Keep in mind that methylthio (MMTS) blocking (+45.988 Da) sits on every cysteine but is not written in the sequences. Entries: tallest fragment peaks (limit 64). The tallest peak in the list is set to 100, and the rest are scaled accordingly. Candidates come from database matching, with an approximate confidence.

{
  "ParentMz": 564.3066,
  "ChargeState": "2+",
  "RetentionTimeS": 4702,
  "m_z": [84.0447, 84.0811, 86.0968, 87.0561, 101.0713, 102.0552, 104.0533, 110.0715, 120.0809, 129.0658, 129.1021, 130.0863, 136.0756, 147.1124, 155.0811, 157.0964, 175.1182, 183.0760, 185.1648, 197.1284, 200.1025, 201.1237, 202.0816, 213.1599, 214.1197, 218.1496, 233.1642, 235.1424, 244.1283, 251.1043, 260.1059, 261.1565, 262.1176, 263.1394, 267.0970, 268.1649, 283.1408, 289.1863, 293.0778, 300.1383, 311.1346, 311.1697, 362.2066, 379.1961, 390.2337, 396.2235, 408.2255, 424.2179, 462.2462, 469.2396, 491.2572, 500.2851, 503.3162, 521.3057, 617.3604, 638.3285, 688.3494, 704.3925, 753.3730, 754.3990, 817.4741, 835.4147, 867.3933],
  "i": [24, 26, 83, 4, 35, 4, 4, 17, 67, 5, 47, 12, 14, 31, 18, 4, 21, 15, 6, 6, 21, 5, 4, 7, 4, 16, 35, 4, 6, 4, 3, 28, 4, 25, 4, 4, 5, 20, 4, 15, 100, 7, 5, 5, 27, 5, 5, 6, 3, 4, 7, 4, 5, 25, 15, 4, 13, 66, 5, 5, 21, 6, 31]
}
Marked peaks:
84.0447 a1
84.0811 immonium K-17
86.0968 immonium L/I
87.0561 immonium N
101.0713 immonium Q
129.1021 y1-18
130.0863 y1-17
147.1124 y1
155.0811 a2
183.0760 b2
200.1025 int(AQ)
201.1237 y2-17
202.0816 int(SN)
218.1496 y2
244.1283 int(TAA)
283.1408 a3
289.1863 y3
311.1346 b3
390.2337 y4
396.2235 a4
424.2179 b4
503.3162 y5
617.3604 y6
704.3925 y7
817.4741 y8
Suggested sequence: (pyro)-QAQISNITAAK
Conf.: firm, 99%
Modifications: cyclisation to pyroglutamate on the N-terminus | Calculated monoisotopic mass: 1126.5982 Da | Mass error: +0.4 ppm | Matched intensity: 60% | Protein: T-complex protein 1 subunit gamma (CCT3, P39077) | Protein's organism: Saccharomyces cerevisiae

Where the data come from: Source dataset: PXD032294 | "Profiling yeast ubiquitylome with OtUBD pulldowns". The sample was obtained from Saccharomyces cerevisiae. Sample details: material: whole cell lysate, affinity pulldown eluate; medium: YPD; time: mid-exponential phase. Digestion enzyme: trypsin. Run on Q Exactive.